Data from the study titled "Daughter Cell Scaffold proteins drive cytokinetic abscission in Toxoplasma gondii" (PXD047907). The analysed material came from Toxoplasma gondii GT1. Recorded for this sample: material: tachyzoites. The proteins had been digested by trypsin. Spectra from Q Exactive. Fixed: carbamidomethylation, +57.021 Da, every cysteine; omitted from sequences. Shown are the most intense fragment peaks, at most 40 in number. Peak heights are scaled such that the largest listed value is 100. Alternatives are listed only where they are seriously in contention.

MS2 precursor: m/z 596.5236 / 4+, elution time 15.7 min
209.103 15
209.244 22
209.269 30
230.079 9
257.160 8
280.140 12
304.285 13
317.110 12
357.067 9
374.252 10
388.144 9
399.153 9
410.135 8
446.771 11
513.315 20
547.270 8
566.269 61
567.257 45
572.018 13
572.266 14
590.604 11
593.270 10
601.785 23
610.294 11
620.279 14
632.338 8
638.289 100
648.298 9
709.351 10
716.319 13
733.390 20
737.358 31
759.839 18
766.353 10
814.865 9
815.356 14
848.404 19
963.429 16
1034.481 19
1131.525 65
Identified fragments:
m/z 209.10: b2
m/z 230.08: int. GGD
m/z 280.14: b3
m/z 317.11: int. SGGD
m/z 374.25: y3
m/z 399.15: int. PADD
m/z 566.27: y10²⁺
m/z 567.26: b6
m/z 593.27: y11-NH3²⁺
m/z 601.79: y11²⁺
m/z 610.29: a7
m/z 620.28: b7-H2O
m/z 632.34: y5
m/z 638.29: b7
m/z 716.32: y14²⁺
m/z 733.39: y6
m/z 737.36: b8
m/z 759.84: y15²⁺
m/z 814.87: y16-H2O²⁺
m/z 815.36: y16-NH3²⁺
m/z 848.40: y7
m/z 963.43: y8
m/z 1034.48: y9
m/z 1131.53: y10
Peptide call: AHATGEAVQSGGDAPADDTEEARK, 99%
Theoretical neutral mass: 2382.0684 Da
Precursor error: -1.3 ppm
Source protein: Met-10+ like-protein (TGGT1_243280A, S7W0S3)
Protein positions: 402-425
Species: Toxoplasma gondii
Neutral mass: 2382.065 Da